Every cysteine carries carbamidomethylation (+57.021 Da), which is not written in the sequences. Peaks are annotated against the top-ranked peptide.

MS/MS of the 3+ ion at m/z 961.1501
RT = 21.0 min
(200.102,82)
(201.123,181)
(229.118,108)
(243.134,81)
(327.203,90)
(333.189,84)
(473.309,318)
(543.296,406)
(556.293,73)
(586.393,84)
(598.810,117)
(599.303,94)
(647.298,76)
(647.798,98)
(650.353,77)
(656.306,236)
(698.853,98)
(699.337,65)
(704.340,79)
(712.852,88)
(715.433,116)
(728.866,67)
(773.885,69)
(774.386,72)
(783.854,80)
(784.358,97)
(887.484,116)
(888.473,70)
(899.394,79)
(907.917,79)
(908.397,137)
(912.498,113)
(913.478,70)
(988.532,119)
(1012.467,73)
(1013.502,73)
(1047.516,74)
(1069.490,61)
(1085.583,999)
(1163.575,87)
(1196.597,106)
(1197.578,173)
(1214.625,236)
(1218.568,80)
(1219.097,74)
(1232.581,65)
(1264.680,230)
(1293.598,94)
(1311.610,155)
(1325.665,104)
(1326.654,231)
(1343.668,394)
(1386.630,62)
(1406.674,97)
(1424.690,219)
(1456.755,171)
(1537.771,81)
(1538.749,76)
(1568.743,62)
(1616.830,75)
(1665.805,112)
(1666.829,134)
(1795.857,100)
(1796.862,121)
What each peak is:
473.309 → y4
586.393 → y5 +L
715.433 → y6 +E
887.484 → y8 +GD
988.532 → y9 +T
1085.583 → y10 +P
543.296 → y10^2
1214.625 → y11 +E
1343.668 → y12 +E
1456.755 → y13 +I
1326.654 → y25^2
229.118 → b2 +EV
1197.578 → b11
1311.610 → b13 +GG
656.306 → b13^2
1424.690 → b14 +L
712.852 → b14^2
1537.771 → b15 +I
1666.829 → b16 +E
1795.857 → b17 +E
598.810 → y11-H2O^2
599.303 → y11-NH3^2
1325.665 → y12-H2O
1293.598 → b13-H2O
647.298 → b13-H2O^2
647.798 → b13-NH3^2
1406.674 → b14-H2O
704.340 → b14-NH3^2
201.123 → a2
200.102 → int(AQ)
243.134 → int(IE)
327.203 → int(PTK)
1796.862 → b17+i
Potential peptides:
- EVAQQFTHAGQGGLIEEPTGDELPTKK via the M+1 peak - 0.90
Mods: none | Molecular formula: C125H198N34O44 | Intensity explained: 69% | Source protein: Hepatocyte nuclear factor 1-alpha (HNF1A, P20823) | Location: 172-198 | Taxon: Homo sapiens | Residues the ladder does not order: E1-V2, A3-Q11, G20-D21, P24-K27

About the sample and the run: Species of origin: Homo sapiens. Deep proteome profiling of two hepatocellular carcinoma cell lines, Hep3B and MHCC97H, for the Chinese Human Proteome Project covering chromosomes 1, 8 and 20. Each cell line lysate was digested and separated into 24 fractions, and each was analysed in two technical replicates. Sample details: run type: fraction series; strain: Hep3B; material: cells; health: hepatocellular carcinoma; method: Q Exactive, data-dependent LC-MS/MS; fraction: fraction 24. Fragmentation technique: HCD.